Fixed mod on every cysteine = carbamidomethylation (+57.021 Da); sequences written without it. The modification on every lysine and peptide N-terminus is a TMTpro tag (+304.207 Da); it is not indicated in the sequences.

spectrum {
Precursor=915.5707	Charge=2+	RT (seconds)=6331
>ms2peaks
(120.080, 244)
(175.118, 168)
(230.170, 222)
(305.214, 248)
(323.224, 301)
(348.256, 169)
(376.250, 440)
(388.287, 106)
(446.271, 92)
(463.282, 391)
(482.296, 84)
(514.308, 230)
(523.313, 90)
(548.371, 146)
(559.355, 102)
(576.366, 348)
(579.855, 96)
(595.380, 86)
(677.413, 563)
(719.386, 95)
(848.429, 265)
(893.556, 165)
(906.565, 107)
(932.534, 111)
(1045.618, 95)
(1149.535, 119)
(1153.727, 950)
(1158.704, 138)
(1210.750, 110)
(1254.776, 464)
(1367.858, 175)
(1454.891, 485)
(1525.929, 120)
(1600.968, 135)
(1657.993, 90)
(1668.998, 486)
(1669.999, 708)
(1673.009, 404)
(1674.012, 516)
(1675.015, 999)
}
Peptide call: ASITPGTILIILTGR
How sure: 0.99
Precursor mass error: -2.3 ppm | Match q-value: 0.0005 | Protein: Large ribosomal subunit protein eL6 (RPL6, Q02878) | Location: 142-156 | Organism: Homo sapiens
Ions assigned: [(1153.727, "y(11)"), (677.413, "b(4)"), (1454.891, "y(14)"), (1254.776, "y(12)"), (376.250, "b(1)"), (463.282, "b(2)"), (576.366, "b(3)"), (305.214, "tag ion"), (1367.858, "y(13)"), (348.256, "a(1)"), (175.118, "y(1)"), (548.371, "a(3)"), (1158.704, "b(9)"), (932.534, "b(7)"), (906.565, "p-H2O²⁺"), (559.355, "y(5)"), (1045.618, "b(8)"), (446.271, "y(4)"), (595.380, "int. PGTILI"), (482.296, "int. PGTIL")]

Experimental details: In terms of species, the sample is from Homo sapiens. The digest was prepared with trypsin. The spectra come from Orbitrap Exploris 480, and fragmentation was by HCD.